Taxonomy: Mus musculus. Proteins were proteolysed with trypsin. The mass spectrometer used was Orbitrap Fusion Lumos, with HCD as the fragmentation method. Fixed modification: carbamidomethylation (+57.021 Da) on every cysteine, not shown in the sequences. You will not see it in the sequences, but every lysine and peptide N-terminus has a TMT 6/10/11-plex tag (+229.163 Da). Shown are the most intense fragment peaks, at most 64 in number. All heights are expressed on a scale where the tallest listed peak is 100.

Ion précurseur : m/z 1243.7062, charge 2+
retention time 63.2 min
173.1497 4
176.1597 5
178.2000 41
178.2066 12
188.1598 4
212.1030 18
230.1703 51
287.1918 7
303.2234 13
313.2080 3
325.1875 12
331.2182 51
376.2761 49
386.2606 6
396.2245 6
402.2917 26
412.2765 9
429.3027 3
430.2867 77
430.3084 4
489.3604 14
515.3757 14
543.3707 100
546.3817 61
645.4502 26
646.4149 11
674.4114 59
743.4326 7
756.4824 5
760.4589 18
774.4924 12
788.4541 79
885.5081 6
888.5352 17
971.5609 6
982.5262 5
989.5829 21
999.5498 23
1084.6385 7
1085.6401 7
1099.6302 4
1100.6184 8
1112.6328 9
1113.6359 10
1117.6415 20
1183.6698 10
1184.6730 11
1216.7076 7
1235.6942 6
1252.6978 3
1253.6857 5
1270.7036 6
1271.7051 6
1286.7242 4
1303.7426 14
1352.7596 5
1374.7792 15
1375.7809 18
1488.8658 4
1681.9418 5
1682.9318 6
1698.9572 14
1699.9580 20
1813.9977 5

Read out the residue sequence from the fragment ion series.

Precursor at m/z 1243.7062 and 2+, hence neutral mass 2485.398 Da.

From a start of water plus a proton (19.018), the y ions read from the C-terminal end:
y1 376.2761: +357.2583 = K(+229.16)
y2 489.3604: +113.0843 = L/I
y3 546.3817: +57.0213 = G
y4 645.4502: +99.0685 = V
y5 774.4924: +129.0422 = E
y6 888.5352: +114.0428 = N
y7 989.5829: +101.0477 = T
y8 1117.6415: +128.0586 = Q
y9 1216.7076: +99.0661 = V
y10 1303.7426: +87.0350 = S
y11 1374.7792: +71.0366 = A
y ion 1698.9572: +324.1780 = an unread stretch
Remaining mass between the last y ion and MH+: 787.45 = an unread stretch

b ions, from the N-terminus, starting at a proton (1.007):
b1 331.2182: +330.2109 = T with the terminal +229.16
b2 430.2867: +99.0685 = V
b3 543.3707: +113.0840 = L/I
b4 674.4114: +131.0407 = M
b5 788.4541: +114.0427 = N
b6 885.5081: +97.0540 = P
b7 999.5498: +114.0417 = N
b8 1112.6328: +113.0830 = L/I
b9 1183.6698: +71.0370 = A
b10 1270.7036: +87.0338 = S

The peptide in the match is TVLMNPNIASVQTNEVGLK, at 2485.398 Da by calculation. These steps cannot tell L from I.

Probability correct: 0.99
Peak labels: internal NP 212.10, cleaved tag 230.17, a1 303.22, internal PNI 325.19, b1 331.22, y1 376.28, internal PNIA 396.22, a2 402.29, b2-18 412.28, b2 430.29, y2 489.36, a3 515.38, b3 543.37, y3 546.38, y4 645.45, a4 646.41, b4 674.41, y5-18 756.48, a5 760.46, y5 774.49, b5 788.45, b6 885.51, y6 888.54, a7 971.56, b7-17 982.53, y7 989.58, b7 999.55, a8 1084.64, a8 M+1 1085.64, y8-18 1099.63, y8-17 1100.62, b8 1112.63, b8 M+1 1113.64, y8 1117.64, b9 1183.67, b9 M+1 1184.67, y9 1216.71, b10-18 1252.70, b10-17 1253.69, b10 1270.70, b10 M+1 1271.71, y10-17 1286.72, y10 1303.74, y11 1374.78, y11 M+1 1375.78, y14-17 1681.94, y14-17 M+1 1682.93, y14 1698.96, y14 M+1 1699.96